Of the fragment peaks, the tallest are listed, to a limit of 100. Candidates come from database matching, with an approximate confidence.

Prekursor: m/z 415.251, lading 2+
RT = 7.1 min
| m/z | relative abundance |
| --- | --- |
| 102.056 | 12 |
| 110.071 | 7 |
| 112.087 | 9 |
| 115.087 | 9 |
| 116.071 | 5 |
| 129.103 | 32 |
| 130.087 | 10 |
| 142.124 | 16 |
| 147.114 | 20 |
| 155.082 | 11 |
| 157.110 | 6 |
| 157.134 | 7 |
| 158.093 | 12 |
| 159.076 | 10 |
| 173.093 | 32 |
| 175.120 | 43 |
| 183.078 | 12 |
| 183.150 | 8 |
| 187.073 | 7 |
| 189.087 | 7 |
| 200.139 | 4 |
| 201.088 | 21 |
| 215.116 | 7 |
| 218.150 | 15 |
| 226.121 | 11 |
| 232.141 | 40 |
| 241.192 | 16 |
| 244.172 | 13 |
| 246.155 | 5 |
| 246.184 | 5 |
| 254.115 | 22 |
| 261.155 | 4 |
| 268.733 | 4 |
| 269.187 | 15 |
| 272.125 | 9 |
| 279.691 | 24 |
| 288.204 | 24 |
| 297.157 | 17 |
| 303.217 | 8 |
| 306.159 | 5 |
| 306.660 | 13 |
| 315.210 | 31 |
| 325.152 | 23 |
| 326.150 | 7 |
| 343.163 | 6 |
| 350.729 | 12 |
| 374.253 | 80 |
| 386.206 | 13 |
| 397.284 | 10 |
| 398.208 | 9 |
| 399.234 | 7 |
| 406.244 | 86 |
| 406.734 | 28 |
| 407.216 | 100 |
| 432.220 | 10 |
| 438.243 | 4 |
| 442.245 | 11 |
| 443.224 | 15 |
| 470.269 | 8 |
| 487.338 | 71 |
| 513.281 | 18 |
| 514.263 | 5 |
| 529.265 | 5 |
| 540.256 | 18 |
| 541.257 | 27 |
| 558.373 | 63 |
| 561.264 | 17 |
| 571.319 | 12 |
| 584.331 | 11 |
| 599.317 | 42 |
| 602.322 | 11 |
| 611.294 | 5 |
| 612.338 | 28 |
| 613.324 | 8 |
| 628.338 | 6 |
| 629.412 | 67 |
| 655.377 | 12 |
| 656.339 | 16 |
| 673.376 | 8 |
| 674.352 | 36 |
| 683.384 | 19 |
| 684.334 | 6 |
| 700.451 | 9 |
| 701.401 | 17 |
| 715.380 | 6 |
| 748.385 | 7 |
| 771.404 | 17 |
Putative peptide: EAAAIAKR (confidence 99%)
Mods: none
Elemental formula: C35H64N12O11
Cleavages seen: 7 of 7
Source protein: Tryptophanase (tnaA, Q729Z3)
Position in protein: 203-210
Organism: Nitratidesulfovibrio vulgaris
Residues whose order the peaks leave open: none
Peak labels: 175.12 is y1 +R, 303.22 is y2 +K, 374.25 is y3 +A, 487.34 is y4 +I, 244.17 is y4^2+, 558.37 is y5 +A, 279.69 is y5^2+, 629.41 is y6 +A, 315.21 is y6^2+, 700.45 is y7 +A, 350.73 is y7^2+, 201.09 is b2 +EA, 272.13 is b3 +A, 343.16 is b4 +A, 655.38 is b7 +IAK, 157.11 is y1-H2O, 158.09 is y1-NH3, 183.08 is b2-H2O, 254.12 is b3-H2O, 325.15 is b4-H2O, 102.06 is a1, 173.09 is a2, 406.24 is parent-H2O^2+, 406.73 is parent-NH3^2+, 200.14 is int AK, 112.09 is imm(R-NH3)

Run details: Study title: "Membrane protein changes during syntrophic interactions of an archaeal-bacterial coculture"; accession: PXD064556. The study's record names Nitratidesulfovibrio vulgaris str. Hildenborough and Methanococcus maripaludis S2. The sample: material: whole cells; medium: CCMA medium, anaerobic, 37 °C; time: stationary phase. Proteins were digested with trypsin. Acquired on Orbitrap Exploris 480 with HCD.